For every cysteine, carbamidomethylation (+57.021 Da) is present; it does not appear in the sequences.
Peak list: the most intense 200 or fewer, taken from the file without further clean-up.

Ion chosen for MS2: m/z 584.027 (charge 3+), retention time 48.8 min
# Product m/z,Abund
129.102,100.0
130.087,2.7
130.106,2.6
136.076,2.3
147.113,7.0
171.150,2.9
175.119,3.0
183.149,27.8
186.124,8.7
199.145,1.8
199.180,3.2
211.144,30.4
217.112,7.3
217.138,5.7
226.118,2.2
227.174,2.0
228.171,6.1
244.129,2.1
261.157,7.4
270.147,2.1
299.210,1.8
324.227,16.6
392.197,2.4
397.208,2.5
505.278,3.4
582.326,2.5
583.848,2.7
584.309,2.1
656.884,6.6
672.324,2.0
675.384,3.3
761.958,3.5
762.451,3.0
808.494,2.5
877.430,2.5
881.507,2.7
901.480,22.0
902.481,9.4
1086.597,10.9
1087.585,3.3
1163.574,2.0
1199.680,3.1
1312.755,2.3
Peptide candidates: {"VKPIIIGKPEAVIMNK": 0.99}
Mods: none
Calculated monoisotopic mass: 1749.0586 Da
Explained intensity: 76%
Bonds covered: 10 of 15
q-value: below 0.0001
Protein: TIGR01457 family HAD-type hydrolase (IGS65_001570, A0AAX1K330)
Residues: 174-189
Organism: Streptococcus mutans
Assignments:
m/z 129.102: y(1)-18
m/z 130.087: y(1)-17
m/z 130.106: y(1)-18+i
m/z 147.113: y(1)
m/z 186.124: GK internal
m/z 199.180: II-28 internal
m/z 211.144: b(2)-17
m/z 227.174: II internal
m/z 228.171: b(2)
m/z 244.129: y(2)-17
m/z 261.157: y(2)
m/z 299.210: IGK internal
m/z 324.227: b(6)-17^2
m/z 392.197: y(3)
m/z 397.208: PEAV internal
m/z 505.278: y(4)
m/z 656.884: y(12)^2
m/z 675.384: y(6)
m/z 761.958: y(14)^2
m/z 901.480: y(8)
m/z 902.481: y(8)+i
m/z 1086.597: y(10)
m/z 1199.680: y(11)
m/z 1312.755: y(12)

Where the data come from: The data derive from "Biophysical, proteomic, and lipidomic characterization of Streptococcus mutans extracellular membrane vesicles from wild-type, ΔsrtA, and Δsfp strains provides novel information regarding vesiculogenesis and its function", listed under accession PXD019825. Organism: Streptococcus mutans serotype C. The proteins had been digested by trypsin. Run on Q Exactive HF.